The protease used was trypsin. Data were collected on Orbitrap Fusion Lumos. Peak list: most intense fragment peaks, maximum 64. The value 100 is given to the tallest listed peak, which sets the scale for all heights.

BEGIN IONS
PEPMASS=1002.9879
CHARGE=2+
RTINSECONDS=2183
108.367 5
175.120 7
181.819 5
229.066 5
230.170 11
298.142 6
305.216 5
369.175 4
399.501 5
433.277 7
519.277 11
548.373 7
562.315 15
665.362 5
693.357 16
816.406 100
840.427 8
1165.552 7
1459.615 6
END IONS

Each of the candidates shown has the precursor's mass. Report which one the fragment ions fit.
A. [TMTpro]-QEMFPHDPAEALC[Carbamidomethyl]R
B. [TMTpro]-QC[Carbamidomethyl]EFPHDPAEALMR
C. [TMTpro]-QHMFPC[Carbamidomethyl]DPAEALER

Option A.

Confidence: secure
Identified fragments: [(175.120, "y1"), (298.142, "int. PAE"), (305.216, "cleaved tag"), (433.277, "b1"), (519.277, "y4"), (562.315, "b2"), (665.362, "a3"), (693.357, "b3"), (816.406, "y7"), (840.427, "b4"), (1165.552, "y10")]